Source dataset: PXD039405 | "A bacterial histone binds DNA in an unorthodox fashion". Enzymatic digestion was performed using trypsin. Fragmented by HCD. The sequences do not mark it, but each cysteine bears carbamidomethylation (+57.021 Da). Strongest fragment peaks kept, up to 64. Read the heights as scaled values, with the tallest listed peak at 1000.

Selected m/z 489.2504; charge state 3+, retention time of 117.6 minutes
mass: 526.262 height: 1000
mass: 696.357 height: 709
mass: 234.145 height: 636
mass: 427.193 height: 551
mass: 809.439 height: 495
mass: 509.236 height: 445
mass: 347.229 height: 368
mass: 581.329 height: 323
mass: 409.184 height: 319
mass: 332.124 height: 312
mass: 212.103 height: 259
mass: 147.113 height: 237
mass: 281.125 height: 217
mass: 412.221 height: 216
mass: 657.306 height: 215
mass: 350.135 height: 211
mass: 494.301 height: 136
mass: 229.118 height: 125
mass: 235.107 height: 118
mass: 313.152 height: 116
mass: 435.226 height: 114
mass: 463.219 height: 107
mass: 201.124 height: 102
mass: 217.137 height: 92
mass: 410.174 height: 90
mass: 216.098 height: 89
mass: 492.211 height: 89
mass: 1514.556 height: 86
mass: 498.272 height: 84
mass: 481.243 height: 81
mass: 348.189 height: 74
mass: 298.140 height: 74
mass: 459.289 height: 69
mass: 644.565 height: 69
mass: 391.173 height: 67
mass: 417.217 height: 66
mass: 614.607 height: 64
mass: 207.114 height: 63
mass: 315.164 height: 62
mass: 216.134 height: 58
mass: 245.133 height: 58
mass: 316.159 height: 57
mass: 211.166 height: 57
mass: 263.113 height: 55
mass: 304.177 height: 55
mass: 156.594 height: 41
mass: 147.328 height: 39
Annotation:
y(1)+ +K 147.113
y(2)+ +S 234.145
y(3)+ +I 347.229
y(4)+ +F 494.301
y(5)+ +S 581.329
y(6)+ +D 696.357
y(7)+ +L 809.439
b(2)+ +NP 212.103
b(4)+ +SQ 427.193
b(5)+ +V 526.262
b(6)+ +M 657.306
y(2)-H2O+ 216.134
b(3)-H2O+ 281.125
b(4)-H2O+ 409.184
b(5)-NH3+ 509.236
internal IS 201.124
internal SF-CO 207.114
internal SQ 216.098
internal ML-CO 217.137
internal LD 229.118
internal SF 235.107
internal ML 245.133
internal PSQ 313.152
internal SQV 315.164
internal DSF-H2O 332.124
internal SFI 348.189
internal DSF 350.135
internal PSQV 412.221
internal SFIS 435.226
internal LDSF 463.219
Proposed sequence: NPSQVMLDSFISK
Match probability: 99%
Other candidates: none close
Modifications: none
Elemental formula: C64H104N16O21S
Bond coverage: 10 of 12